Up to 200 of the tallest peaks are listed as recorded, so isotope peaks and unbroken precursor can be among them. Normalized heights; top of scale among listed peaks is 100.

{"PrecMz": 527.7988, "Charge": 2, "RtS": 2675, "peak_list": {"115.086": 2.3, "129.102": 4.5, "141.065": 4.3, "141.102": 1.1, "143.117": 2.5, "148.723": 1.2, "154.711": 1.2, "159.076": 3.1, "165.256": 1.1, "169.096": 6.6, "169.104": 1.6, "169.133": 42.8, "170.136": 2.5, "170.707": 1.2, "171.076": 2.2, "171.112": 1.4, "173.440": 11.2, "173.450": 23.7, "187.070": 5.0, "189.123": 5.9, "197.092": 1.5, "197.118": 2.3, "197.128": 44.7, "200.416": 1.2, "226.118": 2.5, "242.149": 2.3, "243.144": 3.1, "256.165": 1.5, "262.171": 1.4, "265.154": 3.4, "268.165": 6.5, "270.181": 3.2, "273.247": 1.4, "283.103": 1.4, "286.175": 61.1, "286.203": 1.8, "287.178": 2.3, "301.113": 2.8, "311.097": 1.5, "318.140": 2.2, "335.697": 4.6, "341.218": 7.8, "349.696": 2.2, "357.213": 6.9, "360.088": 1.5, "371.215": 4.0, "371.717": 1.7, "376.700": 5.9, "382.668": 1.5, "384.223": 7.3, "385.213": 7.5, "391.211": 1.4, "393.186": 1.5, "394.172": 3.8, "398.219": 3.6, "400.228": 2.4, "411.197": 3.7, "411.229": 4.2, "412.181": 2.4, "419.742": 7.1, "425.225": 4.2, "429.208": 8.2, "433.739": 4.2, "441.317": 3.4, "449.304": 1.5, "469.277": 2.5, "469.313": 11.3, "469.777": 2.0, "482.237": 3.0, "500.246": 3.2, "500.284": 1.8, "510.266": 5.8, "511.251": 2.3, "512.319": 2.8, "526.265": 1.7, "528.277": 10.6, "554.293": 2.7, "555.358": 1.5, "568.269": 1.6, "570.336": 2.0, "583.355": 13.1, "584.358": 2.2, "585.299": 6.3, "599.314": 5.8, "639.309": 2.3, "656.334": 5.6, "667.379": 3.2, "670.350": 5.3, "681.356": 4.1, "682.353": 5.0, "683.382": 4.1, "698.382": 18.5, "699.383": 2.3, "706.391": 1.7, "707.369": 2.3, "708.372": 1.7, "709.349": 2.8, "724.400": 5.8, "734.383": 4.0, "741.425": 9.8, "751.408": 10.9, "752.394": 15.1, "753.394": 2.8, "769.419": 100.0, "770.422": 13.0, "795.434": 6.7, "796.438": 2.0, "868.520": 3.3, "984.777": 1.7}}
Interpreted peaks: 189.123 y2, 286.175 y3, 357.213 y4, 868.520 y9, 187.070 b2, 301.113 b3, 429.208 b4, 585.299 b6, 698.382 b7, 349.696 b7++, 769.419 b8, 385.213 b8++, 433.739 b9++, 171.112 y2-H2O, 268.165 y3-H2O, 283.103 b3-H2O, 411.197 b4-H2O, 412.181 b4-NH3, 510.266 b5-H2O, 511.251 b5-NH3, 568.269 b6-NH3, 681.356 b7-NH3, 751.408 b8-H2O, 752.394 b8-NH3, 376.700 b8-NH3++, 425.225 b9-NH3++, 159.076 a2, 741.425 a8, 141.102 internal AP-CO, 169.096 internal AP, 169.133 internal PV-CO, 197.128 internal PV, 242.149 internal GLA, 243.144 internal NK, 270.181 internal VGL, 341.218 internal VGLA, 170.136 internal PV-CO 13C, 287.178 y3 13C, 699.383 b7 13C, 753.394 b8-NH3 13C, 770.422 b8 13C
Putative peptide: AN(deam)NKVGLAPVA
How sure: 0.98
Modifications: deamidation on N2 | Error: +1.1 ppm | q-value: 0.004 | Protein's organism: Sus scrofa | Measured neutral mass: 1053.583 Da

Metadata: The sample was taken from Homo sapiens. Conditions of this sample: run type: medium control; material: liver extracellular matrix hydrogel without cells; medium: human liver extracellular matrix hydrogel. The proteins had been digested by trypsin. MS/MS on Orbitrap Fusion, fragmentation by HCD.